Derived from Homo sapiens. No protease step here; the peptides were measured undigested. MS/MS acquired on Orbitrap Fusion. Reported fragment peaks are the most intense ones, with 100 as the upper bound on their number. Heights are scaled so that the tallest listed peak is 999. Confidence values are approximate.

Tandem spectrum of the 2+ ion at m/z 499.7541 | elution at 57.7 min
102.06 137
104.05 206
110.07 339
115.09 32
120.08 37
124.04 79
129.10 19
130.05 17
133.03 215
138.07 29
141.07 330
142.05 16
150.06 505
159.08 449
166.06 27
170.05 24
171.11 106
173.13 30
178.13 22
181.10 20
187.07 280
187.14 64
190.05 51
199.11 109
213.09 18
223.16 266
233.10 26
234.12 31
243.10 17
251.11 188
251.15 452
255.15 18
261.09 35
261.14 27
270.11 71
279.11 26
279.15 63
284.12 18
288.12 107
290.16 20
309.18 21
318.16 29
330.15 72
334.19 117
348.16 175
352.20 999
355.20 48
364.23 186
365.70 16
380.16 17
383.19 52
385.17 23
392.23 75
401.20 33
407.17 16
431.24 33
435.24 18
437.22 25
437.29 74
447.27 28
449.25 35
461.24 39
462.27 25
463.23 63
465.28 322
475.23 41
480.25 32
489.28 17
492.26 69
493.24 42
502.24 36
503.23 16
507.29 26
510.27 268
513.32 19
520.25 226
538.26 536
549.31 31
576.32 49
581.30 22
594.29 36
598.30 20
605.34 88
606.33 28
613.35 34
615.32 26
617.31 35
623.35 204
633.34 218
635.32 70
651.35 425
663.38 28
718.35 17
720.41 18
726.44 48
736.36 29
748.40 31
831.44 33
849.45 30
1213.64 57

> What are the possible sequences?
GETIHIPTM
Chance of being right: 0.99
Next best: nothing close

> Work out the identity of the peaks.
Imm-E: 102.06
Imm-M: 104.05
Imm-H: 110.07
y1: 150.06
a2: 159.08
PT-CO internal: 171.11
PT-H2O internal: 181.10
b2: 187.07
PT internal: 199.11
IH-CO internal: 223.16
y2-H2O: 233.10
y2: 251.11
IH internal: 251.15
b3-H2O: 270.11
b3: 288.12
y3-H2O: 330.15
TIH-H2O internal: 334.19
y3: 348.16
TIH internal: 352.20
IHI internal: 364.23
b7-H2O(2+): 365.70
b4-H2O: 383.19
b4: 401.20
HIPT internal: 449.25
y4: 461.24
TIHI internal: 465.28
a5: 510.27
b5-H2O: 520.25
b5: 538.26
y5: 598.30
a6: 623.35
b6-H2O: 633.34
b6: 651.35
a7: 720.41
b7: 748.40
b8-H2O: 831.44
b8: 849.45

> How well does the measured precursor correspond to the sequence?
Calc. m/z 499.7524, error +3.4 ppm.

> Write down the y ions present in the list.
y1, y2, y3, y4 and y5.

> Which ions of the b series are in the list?
b2, b3, b4, b5, b6, b7 and b8.

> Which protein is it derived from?
Branched-chain-amino-acid aminotransferase, cytosolic (BCAT1, P54687), residues 347 to 355.